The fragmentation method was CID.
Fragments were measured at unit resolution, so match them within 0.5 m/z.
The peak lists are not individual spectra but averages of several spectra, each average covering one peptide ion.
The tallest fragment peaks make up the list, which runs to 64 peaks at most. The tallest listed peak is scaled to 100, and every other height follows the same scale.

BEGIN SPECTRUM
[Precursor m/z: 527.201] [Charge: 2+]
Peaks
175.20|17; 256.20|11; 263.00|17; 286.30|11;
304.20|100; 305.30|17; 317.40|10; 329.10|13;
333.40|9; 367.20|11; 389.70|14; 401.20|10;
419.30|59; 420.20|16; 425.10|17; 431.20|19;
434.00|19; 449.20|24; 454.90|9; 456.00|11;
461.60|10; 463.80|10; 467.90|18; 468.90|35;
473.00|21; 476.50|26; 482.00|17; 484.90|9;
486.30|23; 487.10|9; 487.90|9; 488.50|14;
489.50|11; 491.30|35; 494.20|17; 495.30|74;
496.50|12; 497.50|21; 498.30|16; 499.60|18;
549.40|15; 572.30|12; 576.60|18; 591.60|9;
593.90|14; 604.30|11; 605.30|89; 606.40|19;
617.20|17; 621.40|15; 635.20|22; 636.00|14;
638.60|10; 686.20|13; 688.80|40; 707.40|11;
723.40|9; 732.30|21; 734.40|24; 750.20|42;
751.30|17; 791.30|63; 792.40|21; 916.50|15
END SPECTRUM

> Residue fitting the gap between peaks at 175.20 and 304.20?
The difference is 129.00, which corresponds to glutamate (E), residue mass 129.04.

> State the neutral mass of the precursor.
1052.387 Da, obtained as 2 × (m/z − 1.00728).

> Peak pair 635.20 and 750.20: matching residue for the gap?
It works out to 115.00, which fits aspartate (D) (residue mass 115.03).

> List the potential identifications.
M(+15.99)DGEWDER (secure, 99%)

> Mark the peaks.
  304.20 y2
  605.30 y4
  791.30 y6
  419.30 y3
  750.20 b6
  449.20 b4
  734.40 y5
  635.20 b5
  732.30 b6-18
  792.40 y6 iso1
  606.40 y4 iso1
  431.20 b4-18
  617.20 b5-18
  263.00 b2
  751.30 b6 iso1
  175.20 y1
  420.20 y3 iso1
  401.20 y3-18

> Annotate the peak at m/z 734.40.
m/z 734.40, ion y5, the last 5 residues (EWDER), charge 1+.

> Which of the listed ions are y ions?
y1, y2, y3, y4, y5 and y6.

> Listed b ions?
b2, b4, b5 and b6.

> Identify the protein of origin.
Adenosylmethionine-8-amino-7-oxononanoate aminotransferase (bioA, P12995), residues 182 to 189.